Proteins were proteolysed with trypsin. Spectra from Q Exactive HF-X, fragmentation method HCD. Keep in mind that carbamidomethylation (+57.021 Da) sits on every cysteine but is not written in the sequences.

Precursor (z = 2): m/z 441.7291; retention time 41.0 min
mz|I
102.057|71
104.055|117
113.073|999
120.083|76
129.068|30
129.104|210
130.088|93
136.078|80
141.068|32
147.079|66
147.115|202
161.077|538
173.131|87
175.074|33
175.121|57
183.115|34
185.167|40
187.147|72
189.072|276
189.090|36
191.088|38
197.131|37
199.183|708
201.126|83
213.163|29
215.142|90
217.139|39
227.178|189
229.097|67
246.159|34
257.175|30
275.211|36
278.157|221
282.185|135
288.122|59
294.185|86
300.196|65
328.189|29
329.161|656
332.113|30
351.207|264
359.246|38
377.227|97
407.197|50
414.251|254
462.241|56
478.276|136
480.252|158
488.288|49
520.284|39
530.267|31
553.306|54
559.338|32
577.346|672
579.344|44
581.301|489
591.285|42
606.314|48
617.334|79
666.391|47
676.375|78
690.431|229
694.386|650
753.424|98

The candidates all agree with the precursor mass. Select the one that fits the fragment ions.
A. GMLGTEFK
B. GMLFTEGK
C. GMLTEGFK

C, which is GMLTEGFK. Matched b and y ions by option: 5 for A, 4 for B and 7 for C.

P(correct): 99%
Assignments: {"102.057": "imm E", "104.055": "imm M", "120.083": "imm F", "129.104": "y1-H2O", "130.088": "y1-NH3", "147.115": "y1", "161.077": "a2", "189.072": "b2", "288.122": "int(TEG)", "294.185": "y2", "351.207": "y3", "462.241": "y4-H2O", "480.252": "y4", "581.301": "y5", "676.375": "y6-H2O", "694.386": "y6"}